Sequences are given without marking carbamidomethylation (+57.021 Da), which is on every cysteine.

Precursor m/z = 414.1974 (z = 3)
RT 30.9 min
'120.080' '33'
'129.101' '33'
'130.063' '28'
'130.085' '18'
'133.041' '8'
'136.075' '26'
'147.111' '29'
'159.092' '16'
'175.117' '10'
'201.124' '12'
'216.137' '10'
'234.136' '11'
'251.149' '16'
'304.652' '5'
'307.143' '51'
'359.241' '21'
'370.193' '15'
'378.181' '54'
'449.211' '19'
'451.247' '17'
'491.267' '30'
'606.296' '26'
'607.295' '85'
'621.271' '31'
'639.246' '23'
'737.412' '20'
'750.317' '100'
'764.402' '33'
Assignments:
m/z 147.111: y1
m/z 307.143: y2
m/z 378.181: y3
m/z 491.267: y4
m/z 606.296: y5
m/z 449.211: b3
m/z 750.317: b5
m/z 129.101: y1-H2O
m/z 130.085: y1-NH3
m/z 136.075: imm Y
m/z 159.092: imm W
Proposed sequence: YREWDLACK
Match probability: 0.99
Modifications: only the fixed ones
Calculated monoisotopic mass: 1239.5706 Da
Intensity explained: 51%
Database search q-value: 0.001
Neutral mass: 1239.570 Da

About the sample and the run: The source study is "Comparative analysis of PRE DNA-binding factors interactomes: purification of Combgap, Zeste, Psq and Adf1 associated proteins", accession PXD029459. The sample was prepared from Drosophila melanogaster. Experimental condition: strain: S2 cells; material: nuclear extract; extract: immunoprecipitation eluate. Proteolytic enzyme: trypsin. The instrument in this experiment was Orbitrap Fusion Lumos.